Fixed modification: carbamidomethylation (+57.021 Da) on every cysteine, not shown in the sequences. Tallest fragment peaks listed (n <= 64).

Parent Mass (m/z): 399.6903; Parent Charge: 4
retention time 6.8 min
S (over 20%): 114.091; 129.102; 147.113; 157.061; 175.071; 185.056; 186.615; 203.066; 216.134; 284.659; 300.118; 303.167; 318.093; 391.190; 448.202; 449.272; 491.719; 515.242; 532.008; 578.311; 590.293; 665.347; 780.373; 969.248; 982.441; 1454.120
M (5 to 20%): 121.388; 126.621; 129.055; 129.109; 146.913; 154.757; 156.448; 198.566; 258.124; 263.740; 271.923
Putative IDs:
#1 SKSPDVSDDSESSKK | high
Mods: none; Molecular formula: C63H106N18O30; Theoretical neutral mass: 1594.7322 Da; Mass error: -0.1 ppm
Labelled peaks: 129.102 (y1-H2O), 147.113 (y1), 157.061 (SS-H2O internal), 175.071 (SS internal), 185.056 (SD-H2O internal), 203.066 (SD internal), 216.134 (b2), 258.124 (b5^2), 300.118 (SPD internal), 303.167 (b3), 318.093 (SDD internal), 448.202 (y8^2), 449.272 (y4), 491.719 (y9^2), 515.242 (b5), 578.311 (y5), 665.347 (y6), 780.373 (y7), 982.441 (y9)

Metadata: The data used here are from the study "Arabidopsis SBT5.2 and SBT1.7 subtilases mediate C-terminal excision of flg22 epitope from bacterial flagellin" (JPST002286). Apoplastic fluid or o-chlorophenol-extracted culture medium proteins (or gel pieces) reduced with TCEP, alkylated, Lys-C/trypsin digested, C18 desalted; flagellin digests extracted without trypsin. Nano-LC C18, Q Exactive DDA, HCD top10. Experimental condition: organism: Arabidopsis thaliana; strain: Columbia; material: native 2D gel piece of submerged culture medium; genotype: wild type; medium: B5 liquid medium with 1% sucrose; extract: in-gel Lys-C/trypsin digest. The digesting enzyme was trypsin. Fragment spectra were generated by HCD and measured on Q Exactive.